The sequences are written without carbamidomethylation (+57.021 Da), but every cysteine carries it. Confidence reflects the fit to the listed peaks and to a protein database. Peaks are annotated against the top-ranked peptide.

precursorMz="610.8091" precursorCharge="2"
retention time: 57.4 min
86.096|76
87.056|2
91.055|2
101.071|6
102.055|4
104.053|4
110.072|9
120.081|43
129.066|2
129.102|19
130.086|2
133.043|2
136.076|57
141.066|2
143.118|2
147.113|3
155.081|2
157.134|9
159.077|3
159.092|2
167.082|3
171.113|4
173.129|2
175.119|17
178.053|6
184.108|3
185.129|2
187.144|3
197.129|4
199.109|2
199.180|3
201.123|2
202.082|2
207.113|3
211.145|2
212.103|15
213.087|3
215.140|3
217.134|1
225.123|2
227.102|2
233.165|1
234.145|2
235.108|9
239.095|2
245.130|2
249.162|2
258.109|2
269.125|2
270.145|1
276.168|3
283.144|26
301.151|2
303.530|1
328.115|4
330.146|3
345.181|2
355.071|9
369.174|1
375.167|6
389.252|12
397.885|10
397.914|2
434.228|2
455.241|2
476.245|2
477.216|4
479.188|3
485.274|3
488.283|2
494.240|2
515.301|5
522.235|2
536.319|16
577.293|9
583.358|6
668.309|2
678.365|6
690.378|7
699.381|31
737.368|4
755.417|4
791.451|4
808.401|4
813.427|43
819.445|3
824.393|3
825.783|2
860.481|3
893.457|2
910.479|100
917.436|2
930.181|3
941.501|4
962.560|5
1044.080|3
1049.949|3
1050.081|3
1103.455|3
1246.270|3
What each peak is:
m/z 175.119: y1 +R
m/z 276.168: y2 +T
m/z 389.252: y3 +L
m/z 536.319: y4 +F
m/z 699.381: y5 +Y
m/z 813.427: y6 +N
m/z 910.479: y7 +P
m/z 522.235: b4
m/z 893.457: y7-17
m/z 283.144: a2
m/z 494.240: a4
m/z 184.108: internal PN-28
m/z 187.144: internal LT-28
m/z 197.129: internal LT-18
m/z 212.103: internal PN
m/z 215.140: internal LT
m/z 375.167: internal YPN
m/z 86.096: immonium L/I
m/z 87.056: immonium N
m/z 120.081: immonium F
m/z 136.076: immonium Y
Possible peptides:
- FYPNYFLTR, near certain
Elemental formula: C61H81N13O14; Monoisotopic mass: 1219.6026 Da; Backbone bonds with an ion: 7 of 8; Protein match: Vacuolar protein-sorting-associated protein 36 (G4VK07); Residues: 441-449; Taxon: Schistosoma mansoni; Neutral mass: 1219.604 Da; Residues whose order the peaks leave open: F1-Y2

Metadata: Taxon: Schistosoma mansoni. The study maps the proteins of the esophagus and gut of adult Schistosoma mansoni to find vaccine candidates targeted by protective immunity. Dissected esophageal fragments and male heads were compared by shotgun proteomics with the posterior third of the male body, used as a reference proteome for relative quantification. Protein cleavage by trypsin.